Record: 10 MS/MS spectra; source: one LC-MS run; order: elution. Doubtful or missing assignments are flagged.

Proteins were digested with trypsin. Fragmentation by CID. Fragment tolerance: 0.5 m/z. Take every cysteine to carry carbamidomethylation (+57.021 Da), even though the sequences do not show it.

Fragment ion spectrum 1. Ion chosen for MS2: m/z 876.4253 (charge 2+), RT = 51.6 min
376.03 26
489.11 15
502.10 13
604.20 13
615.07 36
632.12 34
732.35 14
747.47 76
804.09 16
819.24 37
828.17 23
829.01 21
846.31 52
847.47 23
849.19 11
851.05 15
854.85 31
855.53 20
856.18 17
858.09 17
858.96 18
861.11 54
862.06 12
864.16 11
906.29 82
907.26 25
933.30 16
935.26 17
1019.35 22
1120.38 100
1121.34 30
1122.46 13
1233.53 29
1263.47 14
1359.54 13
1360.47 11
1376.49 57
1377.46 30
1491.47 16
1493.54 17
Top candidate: SGNPYITLSSQDIN(+0.98)NK [toss-up, 60%]; SGNPYITLSSQDINN(+0.98)K [long shot, 35%]
Neutral mass: 1750.836 Da
Fragment annotation for the leading candidate: y10 = 1120.38 | y8 = 906.29 | y13++ = 747.47 | b13 = 1376.49 | b8 = 846.31 | y7 = 819.24 | b6-NH3 = 615.07 | b6 = 632.12 | y10 isotope = 1121.34 | b13 isotope = 1377.46 | y11 = 1233.53 | y3 = 376.03 | y8 isotope = 907.26 | b8 isotope = 847.47 | y9 = 1019.35 | y13 = 1493.54 | b14 = 1491.47 | b9 = 933.30 | y4 = 489.11 | y6 = 732.35 | b12 = 1263.47 | y5 = 604.20 | b13-NH3 = 1359.54 | b5-NH3 = 502.10 | b13-NH3 isotope = 1360.47

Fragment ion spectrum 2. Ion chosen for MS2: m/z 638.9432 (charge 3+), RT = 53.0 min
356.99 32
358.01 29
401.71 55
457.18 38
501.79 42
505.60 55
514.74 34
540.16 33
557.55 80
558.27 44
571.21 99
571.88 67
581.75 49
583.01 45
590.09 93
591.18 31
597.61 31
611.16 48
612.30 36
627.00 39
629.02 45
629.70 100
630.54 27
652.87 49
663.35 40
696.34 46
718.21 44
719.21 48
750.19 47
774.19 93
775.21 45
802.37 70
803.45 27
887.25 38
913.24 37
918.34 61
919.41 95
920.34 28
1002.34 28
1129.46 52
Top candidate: FVFHNEQ(+0.98)VYCPDCAK [toss-up, 40%]; FVFHN(+0.98)EQVYCPDCAK [long shot, 25%]; something unlisted [long shot, 35%]
Neutral mass: 1913.808 Da
Fragment annotation for the leading candidate: y9++ = 571.21 | b6 = 774.19 | y5 = 590.09 | y6 = 750.19 | b9++ = 583.01 | b6 isotope = 775.21 | b8++ = 501.79 | b10++ = 663.35 | y7++ = 457.18 | y7 = 913.24 | y5 isotope = 591.18 | b8 = 1002.34

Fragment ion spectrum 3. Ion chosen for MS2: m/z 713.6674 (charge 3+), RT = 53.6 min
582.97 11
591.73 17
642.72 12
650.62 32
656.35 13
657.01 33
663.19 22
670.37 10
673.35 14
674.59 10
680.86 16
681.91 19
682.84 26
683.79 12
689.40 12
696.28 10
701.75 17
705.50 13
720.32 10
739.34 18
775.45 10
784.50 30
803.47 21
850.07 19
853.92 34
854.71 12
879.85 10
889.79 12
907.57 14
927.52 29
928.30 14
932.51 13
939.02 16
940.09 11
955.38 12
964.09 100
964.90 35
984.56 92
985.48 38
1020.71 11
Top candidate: GINFTQLSIDNCDRNDAGK as its M+1 isotope [likely, 80%]; something unlisted [long shot, 20%]
Neutral mass: 2137.980 Da (M+1 peak)
Fragment annotation: y17++ = 984.56 | y15++ = 853.92 | y17+++ = 657.01 | y16++ = 927.52 | y14++ = 803.47 | y13++ = 739.34 | b16++ = 932.51 | y10++ = 582.97 | y7 = 775.45

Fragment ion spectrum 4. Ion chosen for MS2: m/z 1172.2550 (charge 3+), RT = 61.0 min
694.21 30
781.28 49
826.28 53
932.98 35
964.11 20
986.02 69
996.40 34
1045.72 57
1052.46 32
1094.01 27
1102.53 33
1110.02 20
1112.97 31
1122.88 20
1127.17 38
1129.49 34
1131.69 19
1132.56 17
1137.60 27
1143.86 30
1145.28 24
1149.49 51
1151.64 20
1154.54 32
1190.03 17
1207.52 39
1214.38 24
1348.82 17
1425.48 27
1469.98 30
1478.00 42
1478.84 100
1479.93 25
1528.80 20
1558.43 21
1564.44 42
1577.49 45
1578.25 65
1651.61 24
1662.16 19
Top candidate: unassigned
Neutral mass: 3513.743 Da

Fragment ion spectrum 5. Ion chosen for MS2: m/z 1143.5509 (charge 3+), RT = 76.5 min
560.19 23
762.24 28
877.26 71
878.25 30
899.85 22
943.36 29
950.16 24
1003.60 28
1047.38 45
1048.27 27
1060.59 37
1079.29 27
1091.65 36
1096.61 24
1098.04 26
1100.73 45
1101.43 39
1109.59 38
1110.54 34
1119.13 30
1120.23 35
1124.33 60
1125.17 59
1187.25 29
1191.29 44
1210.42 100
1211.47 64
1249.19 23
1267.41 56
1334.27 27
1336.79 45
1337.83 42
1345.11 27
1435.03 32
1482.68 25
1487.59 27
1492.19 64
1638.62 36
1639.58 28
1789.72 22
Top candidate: LQEESDLELAKETFGVNNTVYGIDAMNPSSR as its M+1 isotope [toss-up, 50%]; something unlisted [toss-up, 50%]
Neutral mass: 3427.631 Da (M+1 peak)
Fragment annotation: y11 = 1210.42 | y8 = 877.26 | y11 isotope = 1211.47 | b27++ = 1492.19 | y10 = 1047.38 | b21++ = 1191.29 | b20++ = 1109.59 | y15 = 1638.62 | b26++ = 1435.03 | y8 isotope = 878.25 | b17-H2O++ = 943.36 | y7 = 762.24 | y15 isotope = 1639.58 | y10 isotope = 1048.27 | b27-H2O++ = 1482.68 | y5 = 560.19 | b16 = 1789.72

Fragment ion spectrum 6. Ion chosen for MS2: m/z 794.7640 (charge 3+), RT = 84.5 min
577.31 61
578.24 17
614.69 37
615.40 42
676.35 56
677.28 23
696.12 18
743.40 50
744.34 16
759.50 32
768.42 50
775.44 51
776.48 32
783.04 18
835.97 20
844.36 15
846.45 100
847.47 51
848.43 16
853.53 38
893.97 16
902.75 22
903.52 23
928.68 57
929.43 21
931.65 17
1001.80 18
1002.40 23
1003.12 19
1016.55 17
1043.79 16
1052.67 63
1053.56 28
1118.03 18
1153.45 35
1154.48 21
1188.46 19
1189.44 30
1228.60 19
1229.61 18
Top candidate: YNTFGEALKQ(+0.98)PDGIAVVGIFLK as its M+1 isotope [very likely, 90%]
Mods: deamidation on Q10; Molecular formula: C112H173N25O32; Backbone bonds with an ion: 13 of 21; Neutral mass: 2381.270 Da (M+1 peak)
Fragment annotation: y8 = 846.45 | y20++ = 1052.67 | y5 = 577.31 | y18++ = 928.68 | y6 = 676.35 | y7 = 775.44 | y8 isotope = 847.47 | b14++ = 768.42 | y14++ = 743.40 | b16++ = 853.53 | y12++ = 614.69 | b10 = 1153.45 | y7 isotope = 776.48 | y6 isotope = 677.28 | y19++ = 1002.40 | b17++ = 902.75 | b10 isotope = 1154.48 | y16++ = 835.97 | y12 = 1228.60 | b21++ = 1118.03 | y12 isotope = 1229.61 | y5 isotope = 578.24 | y10 = 1016.55 | b18++ = 931.65 | b17-H2O++ = 893.97 | b16-H2O++ = 844.36

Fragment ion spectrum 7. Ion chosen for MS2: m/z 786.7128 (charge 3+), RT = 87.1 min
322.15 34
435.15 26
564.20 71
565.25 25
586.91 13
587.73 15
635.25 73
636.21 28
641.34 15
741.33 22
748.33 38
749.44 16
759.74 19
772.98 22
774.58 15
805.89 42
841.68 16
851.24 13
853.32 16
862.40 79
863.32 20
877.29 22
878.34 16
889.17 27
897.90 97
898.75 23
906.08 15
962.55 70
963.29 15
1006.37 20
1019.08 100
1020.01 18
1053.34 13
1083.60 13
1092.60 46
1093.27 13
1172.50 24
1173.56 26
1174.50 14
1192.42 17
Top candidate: IFDRN(+0.98)ADGYIDAEELAEIFR [likely, 75%]; IFDR(+0.98)NADGYIDAEELAEIFR [long shot, 5%]; something unlisted [long shot, 20%]
Neutral mass: 2357.117 Da
Fragment annotation for the leading candidate: b18++ = 1019.08 | b16++ = 897.90 | b15++ = 862.40 | y5 = 635.25 | y4 = 564.20 | b17++ = 962.55 | b19++ = 1092.60 | b14++ = 805.89 | y6 = 748.33 | y2 = 322.15 | y5 isotope = 636.21 | y3 = 435.15 | y4 isotope = 565.25 | y7 = 877.29 | b13++ = 741.33 | y8 = 1006.37 | y10 = 1192.42 | b15-H2O++ = 853.32 | y6 isotope = 749.44 | b11++ = 641.34 | y10-H2O++ = 587.73 | b9 = 1053.34 | b19-H2O++ = 1083.60

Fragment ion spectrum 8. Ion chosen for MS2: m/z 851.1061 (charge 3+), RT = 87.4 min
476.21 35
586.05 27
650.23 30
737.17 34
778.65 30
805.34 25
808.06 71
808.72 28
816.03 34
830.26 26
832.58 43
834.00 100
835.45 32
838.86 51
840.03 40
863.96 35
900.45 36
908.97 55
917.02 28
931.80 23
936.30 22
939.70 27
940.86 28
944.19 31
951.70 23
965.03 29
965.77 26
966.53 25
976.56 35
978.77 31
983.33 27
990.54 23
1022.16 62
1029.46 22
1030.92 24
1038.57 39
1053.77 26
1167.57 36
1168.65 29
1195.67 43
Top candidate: DTVTTGLTGALNVAKGTAQMGIDTSK as its M+1 isotope [long shot, 35%]; something unlisted [likely, 65%]
Neutral mass: 2550.296 Da (M+1 peak)
Fragment annotation: b19++ = 900.45 | y24++ = 1167.57 | y19++ = 931.80

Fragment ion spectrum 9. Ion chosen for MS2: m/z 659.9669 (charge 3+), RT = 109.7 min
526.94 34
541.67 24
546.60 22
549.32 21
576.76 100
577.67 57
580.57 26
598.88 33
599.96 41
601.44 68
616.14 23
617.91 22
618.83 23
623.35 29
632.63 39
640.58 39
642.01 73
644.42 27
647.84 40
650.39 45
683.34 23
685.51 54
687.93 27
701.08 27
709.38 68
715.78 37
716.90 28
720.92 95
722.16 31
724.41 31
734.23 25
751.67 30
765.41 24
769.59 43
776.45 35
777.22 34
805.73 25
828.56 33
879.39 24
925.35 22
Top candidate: no reliable match
Neutral mass: 1976.879 Da

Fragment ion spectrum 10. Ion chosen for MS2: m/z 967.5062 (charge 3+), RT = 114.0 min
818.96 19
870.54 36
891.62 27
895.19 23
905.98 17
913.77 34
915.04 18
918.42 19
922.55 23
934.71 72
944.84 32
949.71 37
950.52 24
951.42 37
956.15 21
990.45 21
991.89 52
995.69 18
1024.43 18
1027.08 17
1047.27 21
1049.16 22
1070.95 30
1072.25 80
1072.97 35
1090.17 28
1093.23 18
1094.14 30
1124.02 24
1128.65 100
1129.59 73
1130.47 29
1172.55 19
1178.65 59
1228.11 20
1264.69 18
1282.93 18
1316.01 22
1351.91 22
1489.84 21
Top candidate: LSDQTVLFQGAGEAALGIAHLVVMAMEK as its M+1 isotope [likely, 75%]; something unlisted [long shot, 25%]
Neutral mass: 2899.497 Da (M+1 peak)
Fragment annotation: y10 or y22++ = 1128.65 | y21++ = 1072.25 | y19++ = 934.71 | y17++ = 870.54 | b20++ = 990.45 | b21++ = 1047.27 | y18++ = 905.98